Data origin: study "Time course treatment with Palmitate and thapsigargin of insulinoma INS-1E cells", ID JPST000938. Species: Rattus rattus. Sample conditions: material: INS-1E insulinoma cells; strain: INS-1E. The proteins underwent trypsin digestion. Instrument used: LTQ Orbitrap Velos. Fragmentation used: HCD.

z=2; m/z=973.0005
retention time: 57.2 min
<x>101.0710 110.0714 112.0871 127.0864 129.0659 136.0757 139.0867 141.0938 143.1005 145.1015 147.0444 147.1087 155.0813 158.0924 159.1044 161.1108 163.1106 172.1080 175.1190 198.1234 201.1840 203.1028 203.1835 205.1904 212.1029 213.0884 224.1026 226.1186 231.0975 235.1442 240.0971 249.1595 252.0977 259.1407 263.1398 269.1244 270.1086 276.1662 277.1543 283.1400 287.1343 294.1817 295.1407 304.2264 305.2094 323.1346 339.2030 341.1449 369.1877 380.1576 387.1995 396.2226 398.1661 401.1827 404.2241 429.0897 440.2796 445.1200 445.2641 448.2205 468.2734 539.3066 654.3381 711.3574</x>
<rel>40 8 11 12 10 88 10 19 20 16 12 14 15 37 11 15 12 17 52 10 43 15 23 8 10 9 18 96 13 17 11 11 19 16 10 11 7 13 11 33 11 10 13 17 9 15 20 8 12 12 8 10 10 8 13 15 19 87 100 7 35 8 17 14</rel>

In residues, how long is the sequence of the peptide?
It contains 14 residues.

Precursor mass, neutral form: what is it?
In daltons, 1943.986, from (m/z − 1.00728) × 2.

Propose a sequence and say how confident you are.
1. (itraq8)-YADGPQLYVTEQTR (prob. 99%)

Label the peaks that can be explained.
101.07 [immonium Q], 112.09 [immonium R-NH3], 136.08 [immonium Y], 158.09 [y1-NH3], 175.12 [y1], 259.14 [y2-NH3], 270.11 [internal-DGP], 276.17 [y2], 283.14 [internal-GPQ], 305.21 [whole tag], 339.20 [internal-PQL], 341.14 [internal-ADGP], 387.20 [y3-NH3], 396.22 [internal-GPQL], 398.17 [internal-DGPQ], 404.22 [y3], 440.28 [a1], 468.27 [b1], 539.31 [b2], 654.34 [b3], 711.36 [b4]

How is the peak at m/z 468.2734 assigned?
m/z 468.2734 = b1; the first residue (Y), charge 1+.

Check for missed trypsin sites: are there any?
It has none.

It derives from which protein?
Engulfment and cell motility 2 (Elmo2, A0A8I6G6K9, Rattus norvegicus), residues 67 to 80.